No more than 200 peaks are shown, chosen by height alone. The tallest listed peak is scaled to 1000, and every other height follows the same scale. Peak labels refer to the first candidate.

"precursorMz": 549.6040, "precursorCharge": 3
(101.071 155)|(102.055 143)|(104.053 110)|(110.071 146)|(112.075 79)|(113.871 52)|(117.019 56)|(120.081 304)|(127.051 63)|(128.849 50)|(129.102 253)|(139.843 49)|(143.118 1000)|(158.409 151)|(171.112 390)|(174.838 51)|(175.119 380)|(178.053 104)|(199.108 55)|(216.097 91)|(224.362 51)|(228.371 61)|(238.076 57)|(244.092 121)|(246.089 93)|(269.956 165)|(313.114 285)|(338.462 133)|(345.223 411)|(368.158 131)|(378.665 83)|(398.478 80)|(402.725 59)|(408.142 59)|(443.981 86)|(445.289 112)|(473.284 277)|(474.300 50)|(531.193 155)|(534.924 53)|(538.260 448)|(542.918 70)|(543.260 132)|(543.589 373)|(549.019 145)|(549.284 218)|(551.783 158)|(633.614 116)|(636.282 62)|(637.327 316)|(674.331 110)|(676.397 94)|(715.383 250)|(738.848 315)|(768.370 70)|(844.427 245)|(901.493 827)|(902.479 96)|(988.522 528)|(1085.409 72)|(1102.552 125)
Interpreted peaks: 175.119 y1 +R; 445.289 y4 +AAK; 402.725 y7(2+) +EMV; 901.493 y8 +P; 988.522 y9 +S; 1102.552 y10 +N; 551.783 y10(2+); 674.331 y12(2+) +NM; 738.848 y13(2+) +E; 171.112 b2 +GL; 143.118 a2; 102.055 imm(E); 104.053 imm(M)
Leading candidate: GLENMNSPEMVAAKR - confident, 99%
Modifications: none
Chemical formula: C67H115N21O23S2
Mass error: -0.9 ppm
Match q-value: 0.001
Taxon: Escherichia coli
Termini: one end was not made by the enzyme

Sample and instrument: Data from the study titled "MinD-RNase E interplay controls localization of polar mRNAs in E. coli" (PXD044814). Sample species: Escherichia coli. Conditions of this sample: strain: chi1488 (minicell-producing); material: minicells (cell poles); extract: anti-GFP pull-down of MS2-GFP-bound RNA, on-bead tryptic digest. For digestion, trypsin was used. Tandem mass spectra were obtained on Q Exactive Plus. Fragment peaks have been charge-reduced to 1+ wherever their charge could be determined.